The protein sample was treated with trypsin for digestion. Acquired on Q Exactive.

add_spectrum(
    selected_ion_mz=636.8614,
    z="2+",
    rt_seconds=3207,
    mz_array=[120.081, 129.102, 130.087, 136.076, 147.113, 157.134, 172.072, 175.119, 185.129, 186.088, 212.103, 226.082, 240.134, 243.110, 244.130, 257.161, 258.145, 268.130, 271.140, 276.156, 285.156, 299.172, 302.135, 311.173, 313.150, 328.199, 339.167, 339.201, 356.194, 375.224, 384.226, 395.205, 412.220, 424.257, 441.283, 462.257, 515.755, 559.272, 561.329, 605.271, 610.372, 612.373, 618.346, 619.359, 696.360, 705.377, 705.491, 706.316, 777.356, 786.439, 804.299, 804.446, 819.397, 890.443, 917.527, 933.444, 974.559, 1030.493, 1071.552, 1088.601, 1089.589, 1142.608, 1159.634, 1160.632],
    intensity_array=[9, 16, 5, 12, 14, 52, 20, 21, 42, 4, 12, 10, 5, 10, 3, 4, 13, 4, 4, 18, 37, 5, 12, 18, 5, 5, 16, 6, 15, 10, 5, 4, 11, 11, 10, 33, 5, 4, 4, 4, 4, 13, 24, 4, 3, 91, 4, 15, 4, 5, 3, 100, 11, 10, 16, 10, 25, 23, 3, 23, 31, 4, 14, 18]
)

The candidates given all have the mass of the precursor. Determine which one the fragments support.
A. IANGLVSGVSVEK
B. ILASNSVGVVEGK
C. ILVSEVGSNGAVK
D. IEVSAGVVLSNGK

Candidate A. Count of matched b and y ions: 15 for A, 2 for B, 2 for C and 2 for D.

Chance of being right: 99%
Fragment annotation:
* 147.113 = y1
* 276.156 = y2
* 375.224 = y3
* 462.257 = y4
* 561.329 = y5
* 618.346 = y6
* 705.377 = y7
* 804.446 = y8
* 917.527 = y9
* 974.559 = y10
* 1088.601 = y11
* 1159.634 = y12
* 185.129 = b2
* 299.172 = b3
* 356.194 = b4
* 129.102 = y1-18
* 130.087 = y1-17
* 258.145 = y2-18
* 786.439 = y8-18
* 1142.608 = y12-17
* 339.167 = b4-17
* 157.134 = a2
* 328.199 = a4
* 172.072 = internal NG
* 186.088 = internal AN
* 243.110 = internal ANG
* 244.130 = internal VSG
* 285.156 = internal NGL
* 384.226 = internal NGLV
* 1160.632 = y12 13C